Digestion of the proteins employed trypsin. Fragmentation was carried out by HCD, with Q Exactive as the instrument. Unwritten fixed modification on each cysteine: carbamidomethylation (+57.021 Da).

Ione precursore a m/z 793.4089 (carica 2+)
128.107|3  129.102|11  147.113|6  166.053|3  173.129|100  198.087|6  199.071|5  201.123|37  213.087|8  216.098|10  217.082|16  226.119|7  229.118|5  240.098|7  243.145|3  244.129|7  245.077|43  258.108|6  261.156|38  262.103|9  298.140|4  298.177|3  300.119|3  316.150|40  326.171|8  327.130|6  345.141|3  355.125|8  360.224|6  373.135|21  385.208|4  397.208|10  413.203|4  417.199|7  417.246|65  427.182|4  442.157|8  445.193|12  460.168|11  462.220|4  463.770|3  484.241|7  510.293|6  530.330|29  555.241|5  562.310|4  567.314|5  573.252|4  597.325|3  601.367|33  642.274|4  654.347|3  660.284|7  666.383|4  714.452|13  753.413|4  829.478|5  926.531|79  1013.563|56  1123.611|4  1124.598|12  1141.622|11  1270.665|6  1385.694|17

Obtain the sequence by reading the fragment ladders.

In neutral form, the 2+ precursor at m/z 793.4089 has a mass of 1584.803 Da.

The y ions, taken from the C-terminus, build up from water plus a proton (19.018):
y1 147.113: +128.095 = K
y2 261.156: +114.043 = N
y3 360.224: +99.068 = V
y4 417.246: +57.022 = G
y5 530.330: +113.084 = L/I
y6 601.367: +71.037 = A
y7 714.452: +113.085 = L/I
y8 829.478: +115.026 = D
y9 926.531: +97.053 = P
y10 1013.563: +87.032 = S
y11 1141.622: +128.059 = Q
y12 1270.665: +129.043 = E
y13 1385.694: +115.029 = D
From the last y ion up to MH+: 200.12 = a gap, perhaps L/I + S, or T + V

b ladder from the N-terminus, baseline proton = 1.007:
b2 201.123: +200.116 = a gap, perhaps L/I + S, or T + V
b3 316.150: +115.027 = D
b4 445.193: +129.043 = E
b5 573.252: +128.059 = Q
b6 660.284: +87.032 = S

Reading, N- to C-terminus: (200.116 Da)DEQSPDLALGVNK (unresolved stretches are given as masses). L = Leu or Ile.

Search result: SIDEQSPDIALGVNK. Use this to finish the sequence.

SI accounts for the 200.116 gap (calc. 200.116).
The peptide's calculated mass is 1584.800 Da.

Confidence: 0.99
Peak annotations: y1-H2O = 129.102 | y1 = 147.113 | a2 = 173.129 | internal QS-H2O = 198.087 | b2 = 201.123 | internal PD = 213.087 | internal QS = 216.098 | internal DE-CO = 217.082 | internal ID = 229.118 | internal EQ-H2O = 240.098 | y2-H2O = 243.145 | y2-NH3 = 244.129 | internal DE = 245.077 | internal EQ = 258.108 | y2 = 261.156 | b3-H2O = 298.140 | internal SPD = 300.119 | b3 = 316.150 | internal PDI = 326.171 | internal EQS-H2O = 327.130 | internal EQS = 345.141 | internal DEQ-H2O = 355.125 | y3 = 360.224 | internal DEQ = 373.135 | internal PDIA = 397.208 | internal SPDI = 413.203 | a4 = 417.199 | y4 = 417.246 | b4-H2O = 427.182 | b4 = 445.193 | internal DEQS = 460.168 | y9^2 = 463.770 | internal PDIAL = 510.293 | y5 = 530.330 | b5-H2O = 555.241 | y11-H2O^2 = 562.310 | internal PDIALG = 567.314 | b5 = 573.252 | y6 = 601.367 | b6-H2O = 642.274 | b6 = 660.284 | y7 = 714.452 | y8 = 829.478 | y9 = 926.531 | y10 = 1013.563 | y11-H2O = 1123.611 | y11-NH3 = 1124.598 | y11 = 1141.622 | y12 = 1270.665 | y13 = 1385.694